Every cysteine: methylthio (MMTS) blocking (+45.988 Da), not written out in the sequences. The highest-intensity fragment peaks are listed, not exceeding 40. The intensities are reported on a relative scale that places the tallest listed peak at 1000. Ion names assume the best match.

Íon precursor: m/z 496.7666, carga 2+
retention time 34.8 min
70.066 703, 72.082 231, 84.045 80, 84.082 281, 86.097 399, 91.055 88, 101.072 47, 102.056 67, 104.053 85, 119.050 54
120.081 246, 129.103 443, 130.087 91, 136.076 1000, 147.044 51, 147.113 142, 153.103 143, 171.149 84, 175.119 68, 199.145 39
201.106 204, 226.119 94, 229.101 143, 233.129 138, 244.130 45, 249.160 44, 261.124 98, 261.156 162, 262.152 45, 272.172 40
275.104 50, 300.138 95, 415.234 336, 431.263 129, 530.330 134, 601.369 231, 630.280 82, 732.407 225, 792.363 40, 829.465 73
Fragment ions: 147.113 y1 | 261.156 y2 | 431.263 y4 | 530.330 y5 | 601.369 y6 | 732.407 y7 | 829.465 y8 | 415.234 y8++ | 261.124 b2 | 129.103 y1-H2O | 130.087 y1-NH3 | 244.130 y2-NH3 | 233.129 a2 | 201.106 internal PM-CO | 229.101 internal PM | 300.138 internal PMA | 70.066 immonium P | 72.082 immonium V | 84.082 immonium K-NH3 | 86.097 immonium L/I | 104.053 immonium M | 136.076 immonium Y
Likeliest peptide: YPMAVGLNK
Posterior probability: 0.99
Alternative assignments: none in contention
Theoretical neutral mass: 991.5161 Da
Precursor mass error: +2.6 ppm
Share of listed intensity explained: 80%
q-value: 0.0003
Protein match: Large ribosomal subunit protein eL36 (Rpl36, P47964)
Location: 5-13
Organism: Mus musculus
Observed mass: 991.519 Da
Residues whose order the peaks leave open: G6-L7

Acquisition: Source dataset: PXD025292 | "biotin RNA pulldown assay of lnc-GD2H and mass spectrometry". In terms of species, the sample is from Mus musculus. The protease used was trypsin. The mass spectrometer was Q Exactive.